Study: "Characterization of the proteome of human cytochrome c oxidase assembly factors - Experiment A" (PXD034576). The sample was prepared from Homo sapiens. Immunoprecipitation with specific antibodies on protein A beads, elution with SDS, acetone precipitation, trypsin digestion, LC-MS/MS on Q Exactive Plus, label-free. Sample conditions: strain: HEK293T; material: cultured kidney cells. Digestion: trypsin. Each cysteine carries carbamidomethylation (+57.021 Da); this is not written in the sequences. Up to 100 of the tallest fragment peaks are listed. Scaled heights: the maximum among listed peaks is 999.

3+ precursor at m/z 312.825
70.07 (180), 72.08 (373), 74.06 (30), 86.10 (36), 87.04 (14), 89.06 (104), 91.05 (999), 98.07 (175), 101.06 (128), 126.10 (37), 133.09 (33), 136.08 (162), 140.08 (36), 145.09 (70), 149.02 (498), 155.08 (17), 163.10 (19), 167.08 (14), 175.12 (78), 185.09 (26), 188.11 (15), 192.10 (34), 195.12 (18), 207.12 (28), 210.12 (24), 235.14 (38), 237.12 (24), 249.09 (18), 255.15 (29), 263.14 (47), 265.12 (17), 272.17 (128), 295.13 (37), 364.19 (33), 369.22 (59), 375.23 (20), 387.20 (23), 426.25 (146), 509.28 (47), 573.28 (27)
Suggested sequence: VYTM[Oxidation]GPPR (99%)
PTMs: oxidation on M4; Elemental formula: C41H65N11O12S; Calculated mass: 935.4535 Da; Matched intensity: 36%; Bonds covered: 6 of 7; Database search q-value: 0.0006; Measured neutral mass: 935.453 Da; Order taken from the database: V1-Y2
Annotation: imm. V (72.08) | imm. P (70.07) | imm. Y (136.08) | y(4) (426.25) | y(2) (272.17) | y(1) (175.12) | y(3) (369.22) | y(5)-CH4SO (509.28) | b(2) (263.14) | a(2) (235.14) | b(3) (364.19) | imm. T (74.06) | y(2)-NH3 (255.15) | y(5) (573.28)